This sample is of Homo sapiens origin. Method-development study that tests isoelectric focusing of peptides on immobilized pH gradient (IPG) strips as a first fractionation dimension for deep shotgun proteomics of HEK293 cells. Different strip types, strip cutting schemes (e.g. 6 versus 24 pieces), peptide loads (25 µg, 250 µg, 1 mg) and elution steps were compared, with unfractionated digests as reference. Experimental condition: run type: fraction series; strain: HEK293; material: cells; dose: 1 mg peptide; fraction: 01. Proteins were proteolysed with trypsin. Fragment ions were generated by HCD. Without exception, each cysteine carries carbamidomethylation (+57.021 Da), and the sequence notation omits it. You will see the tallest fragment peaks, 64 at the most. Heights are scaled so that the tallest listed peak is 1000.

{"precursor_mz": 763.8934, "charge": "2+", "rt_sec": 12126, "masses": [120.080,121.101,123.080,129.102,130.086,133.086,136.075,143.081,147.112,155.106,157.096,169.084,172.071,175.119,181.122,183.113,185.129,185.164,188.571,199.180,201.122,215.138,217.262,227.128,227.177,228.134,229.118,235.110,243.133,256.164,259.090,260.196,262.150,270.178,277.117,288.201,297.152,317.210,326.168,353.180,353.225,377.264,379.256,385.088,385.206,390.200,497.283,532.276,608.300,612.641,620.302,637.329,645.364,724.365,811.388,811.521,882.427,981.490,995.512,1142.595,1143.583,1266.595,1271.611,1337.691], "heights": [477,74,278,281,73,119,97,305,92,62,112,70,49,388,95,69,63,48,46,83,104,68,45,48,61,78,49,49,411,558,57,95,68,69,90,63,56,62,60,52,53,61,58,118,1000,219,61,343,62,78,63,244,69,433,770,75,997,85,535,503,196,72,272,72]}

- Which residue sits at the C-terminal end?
  R, arginine.

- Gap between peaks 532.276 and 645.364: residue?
  Difference 113.088, in line with leucine or isoleucine (L/I) (residue mass 113.084).

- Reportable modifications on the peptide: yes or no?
  Affirmative: carbamylation on the N-terminus.

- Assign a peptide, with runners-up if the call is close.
  (carb)-VLEFLASSFEVSR
Probability correct: 0.99

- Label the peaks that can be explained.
  385.206 [b3], 882.427 [y8], 811.388 [y7], 256.164 [b2], 995.512 [y9], 1142.595 [y10], 120.080 [Imm-F], 724.365 [y6], 243.133 [int. LE], 175.119 [y1], 532.276 [b4], 143.081 [b1], 1271.611 [y11], 637.329 [y5], 390.200 [int. LEF], 201.122 [int. EV-CO], 277.117 [int. EF], 645.364 [b5], 215.138 [int. LE-CO], 262.150 [y2], 620.302 [y5-NH3], 185.129 [int. LA], 229.118 [int. EV]

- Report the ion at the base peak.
  For m/z 385.206, the assignment is b3: the first 3 residues (VLE), charge 1+.

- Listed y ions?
  y1, y2, y5, y6, y7, y8, y9, y10 and y11.